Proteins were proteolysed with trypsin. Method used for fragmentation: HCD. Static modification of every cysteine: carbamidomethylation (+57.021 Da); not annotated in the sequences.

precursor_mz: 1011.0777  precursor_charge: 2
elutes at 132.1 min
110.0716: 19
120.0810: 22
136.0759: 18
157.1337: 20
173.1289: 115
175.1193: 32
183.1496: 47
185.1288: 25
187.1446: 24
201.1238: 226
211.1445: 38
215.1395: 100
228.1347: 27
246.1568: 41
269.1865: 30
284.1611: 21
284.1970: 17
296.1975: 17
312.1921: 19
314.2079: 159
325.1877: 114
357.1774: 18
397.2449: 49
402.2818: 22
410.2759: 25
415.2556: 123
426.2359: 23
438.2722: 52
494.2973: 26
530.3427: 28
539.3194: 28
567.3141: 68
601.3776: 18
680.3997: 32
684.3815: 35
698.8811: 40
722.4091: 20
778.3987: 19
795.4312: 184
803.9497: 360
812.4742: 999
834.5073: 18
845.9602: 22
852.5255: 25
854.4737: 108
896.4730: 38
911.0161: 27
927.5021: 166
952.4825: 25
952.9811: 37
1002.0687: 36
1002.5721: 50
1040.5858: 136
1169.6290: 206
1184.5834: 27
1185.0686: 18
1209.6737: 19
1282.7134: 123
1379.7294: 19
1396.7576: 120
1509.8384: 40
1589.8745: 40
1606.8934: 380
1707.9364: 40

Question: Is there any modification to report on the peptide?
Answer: No.

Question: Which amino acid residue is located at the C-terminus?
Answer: Lysine, i.e. K.

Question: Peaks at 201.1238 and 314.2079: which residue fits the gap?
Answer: The interval measures 113.0841 and matches leucine or isoleucine (L/I), residue mass 113.0841.

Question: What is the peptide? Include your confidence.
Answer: SLLTPLNLEIDPNAQRVK
How sure: high, 99%
Alternatives: none found

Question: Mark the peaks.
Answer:
173.1289	a2
183.1496	int. PL-CO
187.1446	int. LT-CO
201.1238	b2
211.1445	int. PL
215.1395	int. LT
228.1347	int. LN
296.1975	b3-H2O
312.1921	int. LTP
314.2079	b3
325.1877	int. PLN
357.1774	int. NLE
397.2449	b4-H2O
402.2818	y3
415.2556	b4
426.2359	int. TPLN
438.2722	int. PLNL
494.2973	b5-H2O
530.3427	y4
567.3141	int. PLNLE
601.3776	y5
680.3997	int. PLNLEI
698.8811	y12^2+
722.4091	b7-NH3
795.4312	y14-NH3^2+
803.9497	y14^2+
812.4742	y7
834.5073	b8-H2O
845.9602	y15-NH3^2+
852.5255	b8
854.4737	y15^2+
911.0161	y16^2+
927.5021	y8
1002.0687	precursor-H2O^2+
1002.5721	precursor-H2O^2+ M+1
1040.5858	y9
1169.6290	y10
1209.6737	b11
1282.7134	y11
1379.7294	y12-NH3
1396.7576	y12
1509.8384	y13
1589.8745	y14-NH3
1606.8934	y14
1707.9364	y15

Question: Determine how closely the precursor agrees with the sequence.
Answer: The m/z calculates to 1011.0731, so the error is +4.5 ppm.

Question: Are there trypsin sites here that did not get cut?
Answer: 1; cleavage was missed after R16.

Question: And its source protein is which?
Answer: Keratin, type II cuticular Hb4 (KRT84, Q9NSB2), residues 145 to 162.